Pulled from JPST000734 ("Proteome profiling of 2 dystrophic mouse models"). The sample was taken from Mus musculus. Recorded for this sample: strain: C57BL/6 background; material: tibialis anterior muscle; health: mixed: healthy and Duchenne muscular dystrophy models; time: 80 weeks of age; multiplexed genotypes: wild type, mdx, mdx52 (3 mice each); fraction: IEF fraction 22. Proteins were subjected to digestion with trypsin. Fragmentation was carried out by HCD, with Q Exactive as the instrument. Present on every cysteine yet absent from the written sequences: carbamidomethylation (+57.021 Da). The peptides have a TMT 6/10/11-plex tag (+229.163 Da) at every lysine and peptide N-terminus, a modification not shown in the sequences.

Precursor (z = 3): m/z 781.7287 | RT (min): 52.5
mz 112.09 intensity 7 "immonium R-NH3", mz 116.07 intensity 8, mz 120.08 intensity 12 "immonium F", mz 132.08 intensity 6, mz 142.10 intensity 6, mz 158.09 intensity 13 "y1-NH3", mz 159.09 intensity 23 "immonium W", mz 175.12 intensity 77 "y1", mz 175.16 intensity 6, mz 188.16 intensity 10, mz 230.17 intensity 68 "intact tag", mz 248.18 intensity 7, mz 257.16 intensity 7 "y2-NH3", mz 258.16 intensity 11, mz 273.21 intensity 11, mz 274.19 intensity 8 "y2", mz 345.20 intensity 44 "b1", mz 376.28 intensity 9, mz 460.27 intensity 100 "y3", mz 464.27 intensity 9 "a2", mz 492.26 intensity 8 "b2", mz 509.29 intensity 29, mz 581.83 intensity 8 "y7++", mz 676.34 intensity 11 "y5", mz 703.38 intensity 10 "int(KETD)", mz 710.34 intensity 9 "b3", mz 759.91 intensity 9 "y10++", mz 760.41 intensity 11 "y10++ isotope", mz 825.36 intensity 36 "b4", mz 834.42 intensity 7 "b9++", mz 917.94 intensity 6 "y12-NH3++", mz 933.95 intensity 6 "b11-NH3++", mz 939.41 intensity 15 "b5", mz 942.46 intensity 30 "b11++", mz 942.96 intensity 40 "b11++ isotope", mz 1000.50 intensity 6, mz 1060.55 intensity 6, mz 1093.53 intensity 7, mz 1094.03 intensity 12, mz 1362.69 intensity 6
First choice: DFW[+31.9898]DNLEKETDWVR
How sure: good, 90%
Also possible: none close
Modified residues: dioxidation on W3
Error: +2.5 ppm
Matched intensity: 80%
Backbone bonds with an ion: 10 of 13
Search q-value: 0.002
Measured neutral mass: 2342.164 Da